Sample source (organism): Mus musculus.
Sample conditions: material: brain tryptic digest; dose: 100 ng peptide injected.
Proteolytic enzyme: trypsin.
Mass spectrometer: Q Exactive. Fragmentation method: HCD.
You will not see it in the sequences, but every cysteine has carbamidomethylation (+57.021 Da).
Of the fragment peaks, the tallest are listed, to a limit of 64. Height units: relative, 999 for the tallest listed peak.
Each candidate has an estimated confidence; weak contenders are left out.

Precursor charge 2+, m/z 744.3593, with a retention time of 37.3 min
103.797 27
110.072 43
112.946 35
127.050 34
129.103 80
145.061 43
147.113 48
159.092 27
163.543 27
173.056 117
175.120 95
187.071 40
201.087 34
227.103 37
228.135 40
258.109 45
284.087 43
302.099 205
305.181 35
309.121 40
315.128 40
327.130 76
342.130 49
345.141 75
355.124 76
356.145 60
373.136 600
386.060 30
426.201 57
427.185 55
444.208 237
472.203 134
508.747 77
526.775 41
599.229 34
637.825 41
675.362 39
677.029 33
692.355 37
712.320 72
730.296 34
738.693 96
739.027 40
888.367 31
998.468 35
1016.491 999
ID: N[Deamidated]GEAVPEDEQISAK (almost certain, 98%)
Molecular formula: C61H98N16O27
Precursor error: +17.0 ppm
Matched intensity: 75%
Precursor neutral mass: 1486.704 Da
Stretches of unproven order: N1-G2, P6-D8, E9-I11, S12-A13
Peak annotations:
  147.113 y1
  305.181 y3
  675.362 y6
  1016.491 y9
  508.747 y9++
  173.056 b2
  302.099 b3
  373.136 b4
  472.203 b5
  129.103 y1-H2O
  998.468 y9-H2O
  284.087 b3-H2O
  355.124 b4-H2O
  145.061 a2
  345.141 a4
  444.208 a5
  187.071 int(GE)
  201.087 int(EA)
  227.103 int(PE)
  258.109 int(EQ)
  342.130 int(PED)
  599.229 int(PEDEQ)
  712.320 int(PEDEQI)